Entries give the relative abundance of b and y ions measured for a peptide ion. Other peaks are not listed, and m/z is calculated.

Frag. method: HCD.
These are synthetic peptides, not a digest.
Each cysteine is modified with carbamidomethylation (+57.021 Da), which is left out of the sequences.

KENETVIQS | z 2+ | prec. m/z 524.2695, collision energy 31
942.489/4.0 (b8)
814.430/51.0 (b7)
701.346/100.0 (b6)
602.278/16.0 (b5)
501.230/7.0 (b4)
351.177/1.0 (b6^2)
347.193/4.0 (y3)
301.643/2.0 (b5^2)
258.145/2.0 (b2)
234.108/23.0 (y2)
106.050/10.0 (y1)

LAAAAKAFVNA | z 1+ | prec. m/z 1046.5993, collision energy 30
957.552/13.0 (b10)
843.509/52.0 (b9)
744.440/70.0 (b8)
720.404/17.0 (y7)
649.367/27.0 (y6)
597.372/100.0 (b7)
526.335/29.0 (b6)
398.240/53.0 (b5)
327.203/49.0 (b4)
256.166/28.0 (b3)

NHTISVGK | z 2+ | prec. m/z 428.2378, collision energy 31
709.363/4.0 (b7)
604.366/87.0 (y6)
553.273/14.0 (b5)
503.319/23.0 (y5)
466.241/10.0 (b4)
390.235/25.0 (y4)
371.216/52.0 (y7^2)
353.157/15.0 (b3)
303.203/22.0 (y3)
252.109/100.0 (b2)
204.134/78.0 (y2)
147.113/34.0 (y1)

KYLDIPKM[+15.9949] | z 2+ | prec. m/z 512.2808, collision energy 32
895.459/16.0 (y7)
858.508/3.0 (b7)
732.396/20.0 (y6)
730.413/2.0 (b6)
633.361/23.0 (b5)
619.312/8.0 (y5)
520.277/13.0 (b4)
504.285/18.0 (y4)
405.250/7.0 (b3)
391.201/100.0 (y3)
294.148/9.0 (y2)
292.166/8.0 (b2)
166.053/29.0 (y1)

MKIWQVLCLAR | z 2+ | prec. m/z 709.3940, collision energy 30
1286.740/1.1 (y10)
1243.669/1.1 (b10)
1158.645/63.6 (y9)
1045.561/100.0 (y8)
899.517/3.4 (b7)
859.482/45.5 (y7)
786.433/3.4 (b6)
731.423/27.3 (y6)
687.365/3.4 (b5)
643.874/17.0 (y10^2)
632.355/22.7 (y5)
559.306/6.8 (b4)
523.284/2.3 (y8^2)
519.271/12.5 (y4)
373.227/35.2 (b3)
359.240/3.4 (y3)
260.143/35.2 (b2)
246.156/4.5 (y2)
175.119/8.0 (y1)

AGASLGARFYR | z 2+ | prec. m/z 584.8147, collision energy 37
994.510/17.0 (b10)
969.526/6.4 (y8)
882.494/6.4 (y7)
831.447/10.6 (b9)
769.410/17.0 (y6)
684.379/17.0 (b8)
641.352/2.1 (y4)
549.296/29.8 (y10^2)
528.278/6.4 (b7)
520.785/17.0 (y9^2)
485.251/40.4 (y3)
441.751/14.9 (y7^2)
400.219/4.3 (b5)
385.209/10.6 (y6^2)
356.698/2.1 (y5^2)
338.182/14.9 (y2)
287.135/40.4 (b4)
200.103/44.7 (b3)
175.119/100.0 (y1)
129.066/61.7 (b2)

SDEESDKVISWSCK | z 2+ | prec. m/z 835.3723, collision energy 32
1467.678/2.0 (y12)
1363.601/2.0 (b12)
1338.636/10.0 (y11)
1276.569/4.0 (b11)
1209.593/26.0 (y10)
1122.561/12.0 (y9)
1090.490/10.0 (b10)
1007.534/21.0 (y8)
1003.458/24.0 (b9)
890.374/39.0 (b8)
879.439/39.0 (y7)
791.856/9.0 (y13^2)
791.305/13.0 (b7)
780.371/66.0 (y6)
734.343/28.0 (y12^2)
669.822/12.0 (y11^2)
667.287/100.0 (y5)
663.210/15.0 (b6)
605.300/10.0 (y10^2)
580.255/39.0 (y4)
561.784/2.0 (y9^2)
548.183/9.0 (b5)
504.271/5.0 (y8^2)
461.151/25.0 (b4)
394.175/87.0 (y3)
332.109/49.0 (b3)
307.143/79.0 (y2)
203.066/57.0 (b2)
147.113/32.0 (y1)

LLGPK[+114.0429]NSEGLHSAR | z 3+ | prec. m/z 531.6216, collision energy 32
1212.608/7.0 (y10)
1010.527/2.0 (b9)
970.470/33.0 (y9)
856.427/17.0 (y8)
769.395/12.0 (y7)
740.387/12.0 (y13^2)
683.845/100.0 (y12^2)
655.334/58.0 (y11^2)
640.353/29.0 (y6)
606.808/14.0 (y10^2)
583.331/5.0 (y5)
485.739/13.0 (y9^2)
470.247/37.0 (y4)
428.717/6.0 (y8^2)
385.201/1.0 (y7^2)
333.188/33.0 (y3)
320.680/11.0 (y6^2)
292.169/3.0 (y5^2)
284.197/5.0 (b3)
246.156/7.0 (y2)
235.627/21.0 (y4^2)
227.175/21.0 (b2)
175.119/8.0 (y1)

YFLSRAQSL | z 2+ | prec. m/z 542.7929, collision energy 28
953.484/4.0 (b8)
921.515/20.0 (y8)
866.452/12.0 (b7)
774.447/100.0 (y7)
738.393/3.0 (b6)
667.356/3.0 (b5)
661.363/36.0 (y6)
574.331/4.0 (y5)
477.246/1.0 (b8^2)
461.261/2.0 (y8^2)
433.730/1.0 (b7^2)
424.223/2.0 (b3)
387.727/2.0 (y7^2)
311.139/27.0 (b2)
219.134/11.0 (y2)
132.102/4.0 (y1)

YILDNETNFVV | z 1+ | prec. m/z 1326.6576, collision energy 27
1209.579/28.0 (b10)
1110.510/100.0 (b9)
963.442/21.0 (b8)
849.399/16.0 (b7)
748.351/35.0 (b6)
619.309/8.0 (b5)
505.266/11.0 (b4)
277.155/14.0 (b2)

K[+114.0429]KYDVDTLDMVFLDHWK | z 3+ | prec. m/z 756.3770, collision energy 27
1323.625/12.0 (b10)
1192.584/34.0 (b9)
1190.566/49.0 (y9)
1077.557/17.0 (b8)
1075.539/26.0 (y8)
1061.009/8.0 (b16^2)
1012.993/19.0 (y16^2)
967.969/7.0 (b15^2)
964.473/31.0 (b7)
948.945/7.0 (y15^2)
944.499/42.0 (y7)
863.426/30.0 (b6)
845.430/100.0 (y6)
785.385/7.0 (b12^2)
748.399/19.0 (b5)
711.850/16.0 (b11^2)
698.362/36.0 (y5)
662.316/22.0 (b10^2)
649.330/8.0 (b4)
596.796/92.0 (b9^2)
595.787/9.0 (y9^2)
585.278/24.0 (y4)
539.282/13.0 (b8^2)
538.273/6.0 (y8^2)
482.740/30.0 (b7^2)
470.251/14.0 (y3)
432.217/5.0 (b6^2)
423.219/12.0 (y6^2)
371.240/6.0 (b2)
333.192/17.0 (y2)
147.113/16.0 (y1)